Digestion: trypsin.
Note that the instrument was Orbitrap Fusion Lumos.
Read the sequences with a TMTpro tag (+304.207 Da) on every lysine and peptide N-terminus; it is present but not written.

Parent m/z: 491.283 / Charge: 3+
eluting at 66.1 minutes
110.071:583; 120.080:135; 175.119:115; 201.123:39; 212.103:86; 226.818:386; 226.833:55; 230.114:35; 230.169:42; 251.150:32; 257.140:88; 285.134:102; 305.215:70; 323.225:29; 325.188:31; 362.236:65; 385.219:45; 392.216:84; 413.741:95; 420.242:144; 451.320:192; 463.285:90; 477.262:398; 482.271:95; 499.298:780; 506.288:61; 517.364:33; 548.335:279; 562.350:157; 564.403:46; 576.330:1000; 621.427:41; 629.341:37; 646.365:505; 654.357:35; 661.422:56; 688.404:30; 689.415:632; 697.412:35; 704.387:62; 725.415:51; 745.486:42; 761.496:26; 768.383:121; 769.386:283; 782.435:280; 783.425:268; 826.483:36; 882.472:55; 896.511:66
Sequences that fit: {"DGVIHFPNIR": "firm, 99%"}
Mods: only the fixed ones
Order not fixed by the main ion series: P7-I9
Peak identities:
  576.330 b3+
  499.298 y4+
  689.415 b4+
  110.071 imm. H
  646.365 y5+
  477.262 b2+
  548.335 a3+
  783.425 y6+
  420.242 b1+
  120.080 imm. F
  175.119 y1+
  285.134 HF internal
  482.271 y4-NH3+
  413.741 b5++
  257.140 HF-CO internal
  212.103 PN internal
  392.216 y6++
  305.215 intact tag
  896.511 y7+
  661.422 a4+
  385.219 y3-NH3+
  629.341 y5-NH3+
  251.150 IH internal
  325.188 PNI internal